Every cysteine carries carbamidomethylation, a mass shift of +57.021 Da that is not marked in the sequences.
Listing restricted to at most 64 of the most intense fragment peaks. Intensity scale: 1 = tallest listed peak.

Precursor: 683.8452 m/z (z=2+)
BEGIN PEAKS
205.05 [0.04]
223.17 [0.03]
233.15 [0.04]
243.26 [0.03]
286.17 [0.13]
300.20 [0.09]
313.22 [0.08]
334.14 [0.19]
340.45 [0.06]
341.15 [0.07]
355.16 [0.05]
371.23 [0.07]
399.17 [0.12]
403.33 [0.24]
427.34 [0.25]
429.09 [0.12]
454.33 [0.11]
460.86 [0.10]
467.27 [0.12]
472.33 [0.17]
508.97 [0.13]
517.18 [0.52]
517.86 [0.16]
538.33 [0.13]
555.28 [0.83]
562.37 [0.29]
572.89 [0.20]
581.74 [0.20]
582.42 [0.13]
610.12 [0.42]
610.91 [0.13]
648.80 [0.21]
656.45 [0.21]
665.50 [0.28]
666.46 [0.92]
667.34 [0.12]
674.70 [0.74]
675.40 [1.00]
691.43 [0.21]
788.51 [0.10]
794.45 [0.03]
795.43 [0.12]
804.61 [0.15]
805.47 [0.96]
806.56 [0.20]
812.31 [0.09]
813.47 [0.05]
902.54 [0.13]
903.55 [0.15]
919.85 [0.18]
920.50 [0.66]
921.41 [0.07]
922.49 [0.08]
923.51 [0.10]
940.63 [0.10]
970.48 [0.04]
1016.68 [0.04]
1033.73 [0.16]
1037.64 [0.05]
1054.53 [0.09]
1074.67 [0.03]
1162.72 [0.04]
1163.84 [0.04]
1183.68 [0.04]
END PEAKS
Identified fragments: y2 +QR[Label:13C(6)15N(4)] (313.22), y3 +N (427.34), y4 +Q (555.28), y5 +K[Label:13C(6)15N(2)] (691.43), y6 +N (805.47), y6^2 (403.33), y7 +D (920.50), y7^2 (460.86), y8^2 +L (517.18), y9 +E (1162.72), y9^2 (581.74), y10^2 +G (610.12), b2 +FG (205.05), b3 +E (334.14), b5 +LD (562.37), b7 +NK[Label:13C(6)15N(2)] (812.31), b8 +Q (940.63), b9 +N (1054.53), y4-17 (538.33), y8-17 (1016.68), b7-18 (794.45), b7-17 (795.43), b8-18 (922.49), b8-17 (923.51), b9-17 (1037.64), prec-18^2 (674.70), y6 13C (806.56), b7 13C (813.47), y7 13C (921.41), y9 13C (1163.84)
Suggested sequence: FGELDNK[Label:13C(6)15N(2)]QNQR[Label:13C(6)15N(4)] 0.99
Elemental formula: C44[13C]12H89N13[15N]6O20
Theoretical neutral mass: 1365.6756 Da
Precursor error: +0.2 ppm
Matched intensity: 55%
Bonds covered: 9 of 10
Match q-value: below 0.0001
Species: Staphylococcus aureus
Observed mass: 1365.676 Da

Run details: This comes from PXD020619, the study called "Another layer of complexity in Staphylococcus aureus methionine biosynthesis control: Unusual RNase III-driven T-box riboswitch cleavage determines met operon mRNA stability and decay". This sample is of Staphylococcus aureus subsp. aureus str. Newman origin. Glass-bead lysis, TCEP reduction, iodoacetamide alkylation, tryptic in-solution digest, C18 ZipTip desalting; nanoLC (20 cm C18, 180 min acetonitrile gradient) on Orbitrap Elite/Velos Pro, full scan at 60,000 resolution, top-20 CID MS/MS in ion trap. The sample: strain: Newman; material: cells; medium: chemically defined medium without methionine; treatment: methionine addition after methionine deprivation; dose: 10 mM methionine. Proteolysis was carried out with trypsin. MS2 resolution: low (0.5 m/z tolerance).